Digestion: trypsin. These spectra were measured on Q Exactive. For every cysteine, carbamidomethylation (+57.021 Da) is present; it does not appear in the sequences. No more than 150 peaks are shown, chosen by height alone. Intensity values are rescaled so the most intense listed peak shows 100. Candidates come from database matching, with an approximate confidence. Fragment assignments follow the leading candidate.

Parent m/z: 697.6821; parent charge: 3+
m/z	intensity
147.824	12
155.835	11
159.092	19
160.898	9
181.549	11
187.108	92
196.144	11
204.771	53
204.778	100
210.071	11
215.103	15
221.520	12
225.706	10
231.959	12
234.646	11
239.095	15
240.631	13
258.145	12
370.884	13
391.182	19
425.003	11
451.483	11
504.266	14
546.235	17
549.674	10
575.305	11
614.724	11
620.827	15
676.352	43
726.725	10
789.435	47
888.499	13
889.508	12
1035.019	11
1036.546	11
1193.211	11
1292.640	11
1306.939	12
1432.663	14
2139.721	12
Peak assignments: 391.182 [y3 +DEK]; 504.266 [y4 +L]; 575.305 [y5 +A]; 676.352 [y6 +T]; 789.435 [y7 +I]; 888.499 [y8 +V]; 215.103 [b2 +DV]; 258.145 [y2-H2O]; 187.108 [a2]; 546.235 [int. PFWD]; 159.092 [imm(W)]; 889.508 [y8 isotope]
Likeliest peptide: DVGDTPFWDAVVITALDEK, probability 0.90
Modified residues: none; Theoretical neutral mass: 2090.0208 Da; Intensity explained: 41%; Bonds covered: 7 of 18; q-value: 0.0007; Observed mass: 2090.024 Da; Residues the ladder does not order: D1-V2, G3-V11, D17-K19